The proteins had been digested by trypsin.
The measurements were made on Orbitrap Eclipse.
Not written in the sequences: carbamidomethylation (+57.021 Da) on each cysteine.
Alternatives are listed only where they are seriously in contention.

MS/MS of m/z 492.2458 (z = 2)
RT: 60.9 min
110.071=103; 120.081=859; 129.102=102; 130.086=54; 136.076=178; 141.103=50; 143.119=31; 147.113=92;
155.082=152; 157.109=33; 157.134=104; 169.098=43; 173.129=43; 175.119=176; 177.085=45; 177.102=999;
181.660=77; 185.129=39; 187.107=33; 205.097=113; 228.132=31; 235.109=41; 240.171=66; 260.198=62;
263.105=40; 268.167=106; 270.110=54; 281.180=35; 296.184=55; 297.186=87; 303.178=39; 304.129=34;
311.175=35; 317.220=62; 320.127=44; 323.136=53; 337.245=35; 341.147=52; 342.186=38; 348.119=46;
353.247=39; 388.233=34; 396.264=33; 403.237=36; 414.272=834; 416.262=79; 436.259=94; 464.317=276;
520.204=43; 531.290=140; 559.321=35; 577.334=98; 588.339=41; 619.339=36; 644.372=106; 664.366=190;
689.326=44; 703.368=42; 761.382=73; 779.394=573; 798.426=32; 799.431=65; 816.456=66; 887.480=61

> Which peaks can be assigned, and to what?
147.113 = y1 +K | 260.198 = y2 +I | 317.220 = y3 +G | 414.272 = y4 +P | 577.334 = y5 +Y | 664.366 = y6 +S | 779.394 = y7 +D | 205.097 = b2 +GF | 320.127 = b3 +D | 129.102 = y1-H2O | 130.086 = y1-NH3 | 396.264 = y4-H2O | 761.382 = y7-H2O | 177.102 = a2 | 155.082 = int(PG) | 268.167 = int(PGI) | 120.081 = immonium F | 136.076 = immonium Y

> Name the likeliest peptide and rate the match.
1. GFDSYPGIK | 99%

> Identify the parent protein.
Ribonuclease VapC13 (vapC13, P9WFA1), residues 120 to 128.

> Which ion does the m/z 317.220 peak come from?
You are looking at y3 at m/z 317.220, which corresponds to the last 3 residues (GIK), charge 1+.